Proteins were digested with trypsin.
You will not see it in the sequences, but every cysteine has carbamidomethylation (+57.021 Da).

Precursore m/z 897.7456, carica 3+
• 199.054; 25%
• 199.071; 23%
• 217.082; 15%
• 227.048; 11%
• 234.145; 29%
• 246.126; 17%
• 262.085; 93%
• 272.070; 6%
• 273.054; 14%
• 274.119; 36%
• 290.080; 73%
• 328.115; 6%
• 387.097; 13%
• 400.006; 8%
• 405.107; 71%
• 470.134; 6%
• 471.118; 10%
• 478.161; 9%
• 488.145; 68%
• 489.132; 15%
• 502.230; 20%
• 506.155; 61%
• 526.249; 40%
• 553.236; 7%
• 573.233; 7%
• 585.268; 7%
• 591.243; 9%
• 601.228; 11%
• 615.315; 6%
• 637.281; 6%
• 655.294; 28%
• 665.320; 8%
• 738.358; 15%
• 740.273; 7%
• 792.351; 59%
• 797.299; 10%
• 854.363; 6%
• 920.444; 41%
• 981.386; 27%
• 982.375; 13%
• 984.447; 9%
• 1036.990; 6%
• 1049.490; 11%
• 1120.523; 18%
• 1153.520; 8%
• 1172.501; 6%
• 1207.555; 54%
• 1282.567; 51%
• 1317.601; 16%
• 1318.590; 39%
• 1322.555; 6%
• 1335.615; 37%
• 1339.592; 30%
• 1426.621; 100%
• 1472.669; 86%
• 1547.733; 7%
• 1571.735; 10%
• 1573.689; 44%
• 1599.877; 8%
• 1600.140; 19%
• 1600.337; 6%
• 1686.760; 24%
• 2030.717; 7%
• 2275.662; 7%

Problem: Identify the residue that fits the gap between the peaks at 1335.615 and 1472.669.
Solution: The spacing of 137.054 matches histidine (H), whose residue mass is 137.059.

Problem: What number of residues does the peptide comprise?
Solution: The peptide has 22 residues.

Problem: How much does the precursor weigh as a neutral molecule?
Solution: From (m/z − 1.00728) × 3 we get 2690.215 Da.

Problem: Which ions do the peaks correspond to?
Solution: 199.07 (internal DT-H2O), 217.08 (internal DT), 234.15 (y2), 262.09 (a2), 272.07 (b2-H2O), 274.12 (internal SW), 290.08 (b2), 387.10 (b3-H2O), 405.11 (b3), 478.16 (a4), 488.15 (b4-H2O), 502.23 (internal SWLD), 506.16 (b4), 526.25 (y4), 601.23 (b5-H2O), 637.28 (y5-H2O), 655.29 (y5), 792.35 (y6), 920.44 (y7), 1036.99 (y17++), 1049.49 (y8), 1120.52 (y9), 1207.56 (y10), 1317.60 (y11-H2O), 1318.59 (y11-NH3), 1335.62 (y11), 1472.67 (y12), 1571.74 (y13), 1686.76 (y14)

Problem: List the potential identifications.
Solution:
1) CEDTISWLDVHQSAEKHEYESK, probability 90%

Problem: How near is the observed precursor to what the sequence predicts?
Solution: m/z (calc) = 897.7379; error = +8.6 ppm.

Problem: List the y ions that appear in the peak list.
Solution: y2, y4, y5, y6, y7, y8, y9, y10, y11, y12, y13, y14 and y17.